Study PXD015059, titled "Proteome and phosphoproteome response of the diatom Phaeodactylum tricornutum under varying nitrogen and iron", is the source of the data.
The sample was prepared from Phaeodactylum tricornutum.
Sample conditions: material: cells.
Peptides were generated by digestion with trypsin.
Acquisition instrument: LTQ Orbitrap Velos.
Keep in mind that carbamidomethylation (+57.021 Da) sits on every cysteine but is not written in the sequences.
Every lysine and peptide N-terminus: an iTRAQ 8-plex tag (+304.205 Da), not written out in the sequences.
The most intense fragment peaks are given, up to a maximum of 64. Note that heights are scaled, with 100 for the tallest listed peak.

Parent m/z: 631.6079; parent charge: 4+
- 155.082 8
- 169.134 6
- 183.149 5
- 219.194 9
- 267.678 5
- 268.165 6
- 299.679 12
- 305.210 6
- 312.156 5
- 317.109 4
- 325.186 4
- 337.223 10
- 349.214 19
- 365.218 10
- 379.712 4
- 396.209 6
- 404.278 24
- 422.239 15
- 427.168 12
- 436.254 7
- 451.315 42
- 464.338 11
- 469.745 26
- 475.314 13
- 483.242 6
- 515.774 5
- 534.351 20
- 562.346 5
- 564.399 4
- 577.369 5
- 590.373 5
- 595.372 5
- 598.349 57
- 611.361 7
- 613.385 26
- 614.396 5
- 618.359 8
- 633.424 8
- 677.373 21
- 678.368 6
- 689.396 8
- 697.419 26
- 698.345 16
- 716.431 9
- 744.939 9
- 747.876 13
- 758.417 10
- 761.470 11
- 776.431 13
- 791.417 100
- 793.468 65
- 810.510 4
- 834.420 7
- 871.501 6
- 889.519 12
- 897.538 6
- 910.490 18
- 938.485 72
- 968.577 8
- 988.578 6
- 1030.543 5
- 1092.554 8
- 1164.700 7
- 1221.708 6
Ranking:
1) VASDNFPGPLGPVASLVM[+15.9949]K - 99%
Modifications: oxidation on M18
Chemical formula: C100[13C]14H187N27[15N]2O32S
Monoisotopic mass: 2522.4028 Da
Precursor error: -0.1 ppm
Intensity explained: 70%
Bonds covered: 16 of 18
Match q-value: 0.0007
Species: Phaeodactylum tricornutum
Order taken from the database: P9-L10, P12-V13
Ion assignments: 155.082 is internal-PG, 267.678 is y2-CH4SO 2+, 268.165 is internal-GPL, 299.679 is y2 2+, 305.210 is whole tag, 317.109 is internal-SDN, 325.186 is internal-GPLG, 349.214 is y3 2+, 365.218 is internal-PGPL, 404.278 is b1, 422.239 is internal-PGPLG, 451.315 is y1, 475.314 is b2, 534.351 is a3, 562.346 is b3, 598.349 is y2, 611.361 is y9 2+, 633.424 is y3-CH4SO, 677.373 is b4, 697.419 is y3, 716.431 is y11 2+, 744.939 is y12 2+, 761.470 is y13-CH4SO 2+, 791.417 is b5, 793.468 is y13 2+, 810.510 is y4, 897.538 is y5, 910.490 is a6, 938.485 is b6, 968.577 is y6, 1092.554 is b8, 1164.700 is y8, 1221.708 is y9